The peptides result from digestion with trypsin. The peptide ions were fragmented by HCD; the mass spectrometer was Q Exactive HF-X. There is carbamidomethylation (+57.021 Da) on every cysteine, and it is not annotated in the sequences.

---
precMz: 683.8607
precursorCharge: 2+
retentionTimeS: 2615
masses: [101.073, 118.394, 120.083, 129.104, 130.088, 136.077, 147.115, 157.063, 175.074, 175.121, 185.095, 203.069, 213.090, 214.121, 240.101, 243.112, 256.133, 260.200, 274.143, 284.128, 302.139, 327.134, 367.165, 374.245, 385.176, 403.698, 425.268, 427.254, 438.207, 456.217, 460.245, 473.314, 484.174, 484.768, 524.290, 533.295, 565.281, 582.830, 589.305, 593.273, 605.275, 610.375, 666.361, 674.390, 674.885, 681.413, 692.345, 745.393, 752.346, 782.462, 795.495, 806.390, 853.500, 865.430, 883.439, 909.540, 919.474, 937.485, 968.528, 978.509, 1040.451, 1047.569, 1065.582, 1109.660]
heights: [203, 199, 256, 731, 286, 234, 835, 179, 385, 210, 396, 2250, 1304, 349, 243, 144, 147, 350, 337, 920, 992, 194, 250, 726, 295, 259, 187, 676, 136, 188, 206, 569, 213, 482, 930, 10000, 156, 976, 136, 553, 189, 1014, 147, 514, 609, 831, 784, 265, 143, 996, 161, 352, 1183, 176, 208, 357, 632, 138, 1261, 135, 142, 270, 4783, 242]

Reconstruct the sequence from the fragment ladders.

Precursor neutral mass is 1365.707 Da (m/z 683.8607, charge state 2+).

Series: y; read from: C-terminus; start: water plus a proton (19.018):
y1 147.115: +128.097 = K
y2 260.200: +113.085 = L/I
y3 374.245: +114.045 = N
y4 473.314: +99.069 = V
y5 610.375: +137.061 = H
y6 681.413: +71.038 = A
y7 782.462: +101.049 = T
y8 853.500: +71.038 = A
y9 968.528: +115.028 = D
y10 1065.582: +97.054 = P
From: last y ion; to: whole peptide (MH+); difference: 301.13 = an open gap

b ions in order from the N-terminus, measured from a proton (1.007):
b2 203.069: +202.062 = possibly A + M, or D + S (order not shown)
b3 302.139: +99.070 = V

Result: [gap 202.062]VPDATAHVNLK, incomplete where a mass is shown. L = Leu or Ile.

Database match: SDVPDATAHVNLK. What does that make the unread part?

202.062: SD, 202.059 by calculation
Peptide mass: 1365.689 Da (calculated).

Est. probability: 99%
Fragment ions: {"129.104": "y1-H2O+", "130.088": "y1-NH3+", "147.115": "y1+", "175.074": "a2+", "185.095": "int. PD-CO", "203.069": "b2+", "213.090": "int. PD", "214.121": "int. VN", "260.200": "y2+", "274.143": "a3+", "284.128": "b3-H2O+", "302.139": "b3+", "374.245": "y3+", "385.176": "int. PDAT", "427.254": "y8++", "456.217": "int. PDATA", "473.314": "y4+", "484.768": "y9++", "524.290": "y10-H2O++", "533.295": "y10++", "582.830": "y11++", "593.273": "int. PDATAH", "610.375": "y5+", "681.413": "y6+", "782.462": "y7+", "853.500": "y8+", "968.528": "y9+", "1047.569": "y10-H2O+", "1065.582": "y10+"}